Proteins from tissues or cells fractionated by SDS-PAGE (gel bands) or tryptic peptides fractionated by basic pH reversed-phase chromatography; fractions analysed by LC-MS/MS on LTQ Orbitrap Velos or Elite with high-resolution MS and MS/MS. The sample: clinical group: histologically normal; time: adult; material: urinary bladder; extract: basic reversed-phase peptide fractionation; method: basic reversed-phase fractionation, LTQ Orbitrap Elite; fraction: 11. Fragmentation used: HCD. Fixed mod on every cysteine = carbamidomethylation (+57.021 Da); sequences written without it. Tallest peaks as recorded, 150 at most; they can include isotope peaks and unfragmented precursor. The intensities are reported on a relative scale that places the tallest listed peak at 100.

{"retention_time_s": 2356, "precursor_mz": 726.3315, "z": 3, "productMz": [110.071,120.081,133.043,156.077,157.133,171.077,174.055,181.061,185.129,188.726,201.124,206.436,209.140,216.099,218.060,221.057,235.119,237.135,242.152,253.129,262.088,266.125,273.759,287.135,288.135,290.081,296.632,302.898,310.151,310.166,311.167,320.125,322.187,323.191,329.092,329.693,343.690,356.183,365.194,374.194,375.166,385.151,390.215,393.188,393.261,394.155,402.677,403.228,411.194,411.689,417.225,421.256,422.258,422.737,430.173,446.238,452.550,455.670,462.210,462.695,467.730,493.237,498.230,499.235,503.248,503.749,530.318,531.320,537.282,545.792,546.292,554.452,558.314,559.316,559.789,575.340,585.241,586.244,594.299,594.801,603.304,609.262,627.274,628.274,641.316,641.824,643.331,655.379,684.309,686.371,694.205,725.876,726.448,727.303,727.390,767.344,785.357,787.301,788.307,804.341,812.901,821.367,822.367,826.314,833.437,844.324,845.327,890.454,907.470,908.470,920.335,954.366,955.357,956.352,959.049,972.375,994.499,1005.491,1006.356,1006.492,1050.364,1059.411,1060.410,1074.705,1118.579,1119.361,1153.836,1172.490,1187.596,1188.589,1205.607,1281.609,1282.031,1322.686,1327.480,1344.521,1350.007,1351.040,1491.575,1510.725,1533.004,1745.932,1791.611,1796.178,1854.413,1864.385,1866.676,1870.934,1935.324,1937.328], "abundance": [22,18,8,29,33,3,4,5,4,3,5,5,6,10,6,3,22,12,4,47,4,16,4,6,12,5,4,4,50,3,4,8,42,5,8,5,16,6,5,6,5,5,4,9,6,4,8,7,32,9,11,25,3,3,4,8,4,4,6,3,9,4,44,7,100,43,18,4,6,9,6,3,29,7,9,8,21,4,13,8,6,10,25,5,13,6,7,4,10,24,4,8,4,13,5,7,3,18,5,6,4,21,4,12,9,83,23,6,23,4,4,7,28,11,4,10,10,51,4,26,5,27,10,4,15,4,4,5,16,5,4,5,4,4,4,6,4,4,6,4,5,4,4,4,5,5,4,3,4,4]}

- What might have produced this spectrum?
  1. AIHVHQFGDLSQGCESTGPH (0.99)

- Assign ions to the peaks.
  110.071 imm H, 120.081 imm F, 133.043 imm C(cam), 156.077 y1, 157.133 a2, 185.129 b2, 201.124 int. LS, 209.140 int. HV-CO, 216.099 int. SQ, 218.060 int. GC, 235.119 y2-H2O, 237.135 int. HV, 253.129 y2, 262.088 int. CE-CO, 266.125 int. HQ, 290.081 int. CE, 310.151 y3, 320.125 int. FGD, 322.187 b3, 323.191 b3 isotope, 343.690 b6++, 365.194 int. VHQ, 374.194 int. HVH, 385.151 y7-H2O++, 393.188 y4-H2O, 393.261 a4, 394.155 y7++, 411.194 y4, 417.225 b7++, 421.256 b4, 422.258 b4 isotope, 498.230 y5, 499.235 y5 isotope, 503.248 b9++, 503.749 b9++ isotope, 530.318 a5, 531.320 a5 isotope, 558.314 b5, 559.316 b5 isotope, 559.789 b10++, 594.299 b11-H2O++, 594.801 b11-H2O++ isotope, 603.304 b11++, 609.262 y6-H2O, 627.274 y6, 628.274 y6 isotope, 686.371 b6, 767.344 b14-NH3++, 787.301 y7, 788.307 y7 isotope, 826.314 y8-H2O, 833.437 b7, 844.324 y8, 845.327 y8 isotope, 890.454 b8, 954.366 y9-H2O, 955.357 y9-NH3, 956.352 y9-NH3 isotope, 972.375 y9, 1005.491 b9, 1006.492 b9 isotope, 1059.411 y10, 1060.410 y10 isotope, 1118.579 b10, 1172.490 y11, 1187.596 b11-H2O, 1188.589 b11-H2O isotope, 1205.607 b11

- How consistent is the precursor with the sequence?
  The calculated value is m/z 726.3325, and the resulting error is -1.3 ppm.